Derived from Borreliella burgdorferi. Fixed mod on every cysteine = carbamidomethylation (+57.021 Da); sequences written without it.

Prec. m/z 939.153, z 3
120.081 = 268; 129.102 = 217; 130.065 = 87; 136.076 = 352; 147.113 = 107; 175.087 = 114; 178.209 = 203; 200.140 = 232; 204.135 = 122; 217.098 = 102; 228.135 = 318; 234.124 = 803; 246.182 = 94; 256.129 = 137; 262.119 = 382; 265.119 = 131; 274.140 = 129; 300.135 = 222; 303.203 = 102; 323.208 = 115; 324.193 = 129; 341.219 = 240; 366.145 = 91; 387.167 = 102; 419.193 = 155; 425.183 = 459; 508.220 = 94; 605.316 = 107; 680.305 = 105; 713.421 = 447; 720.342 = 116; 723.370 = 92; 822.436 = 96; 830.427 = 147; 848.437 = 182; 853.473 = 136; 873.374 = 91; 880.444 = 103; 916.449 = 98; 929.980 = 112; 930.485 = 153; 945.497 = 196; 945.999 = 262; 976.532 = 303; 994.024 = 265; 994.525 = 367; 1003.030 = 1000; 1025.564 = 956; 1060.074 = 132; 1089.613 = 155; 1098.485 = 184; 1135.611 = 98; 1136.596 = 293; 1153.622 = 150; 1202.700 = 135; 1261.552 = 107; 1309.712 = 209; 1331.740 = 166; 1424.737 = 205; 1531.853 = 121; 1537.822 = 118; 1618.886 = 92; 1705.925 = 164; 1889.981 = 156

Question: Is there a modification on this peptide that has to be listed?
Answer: Yes. Modification list: oxidation on W9.

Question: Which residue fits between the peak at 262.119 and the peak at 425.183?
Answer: Gap: 163.064 | Match: tyrosine (Y) | Residue mass: 163.063

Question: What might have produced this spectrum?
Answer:
1) NFYTATIPW(+15.99)SSSLELIKKDETEVK (0.99)

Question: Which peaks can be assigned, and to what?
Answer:
y1: 147.113
y2: 246.182
y5: 605.316
y6: 720.342
y7: 848.437
y8: 976.532
y9: 1089.613
y10: 1202.700
y11: 1331.740
y13: 1531.853
y14: 1618.886
y15: 1705.925
y15²⁺: 853.473
y17²⁺: 1003.030
b2: 262.119
b3: 425.183
y1-H2O: 129.102
y7-H2O: 830.427
y16-H2O: 1889.981
y16-H2O²⁺: 945.497
y17-H2O²⁺: 994.024
y17-NH3²⁺: 994.525
b4-H2O: 508.220
b6-H2O: 680.305
a2: 234.124
internal TAT-H2O: 256.129
internal YT: 265.119
internal TAT: 274.140
internal PW(+15.99): 300.135
internal PW(+15.99)S: 387.167
F immonium: 120.081
Y immonium: 136.076
y16-H2O²⁺ isotope: 945.999

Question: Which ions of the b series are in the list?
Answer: b2 and b3.

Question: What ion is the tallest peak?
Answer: mz=1003.030; ion=y17²⁺; description=the last 17 residues (PWSSSLELIKKDETEVK), charge 2+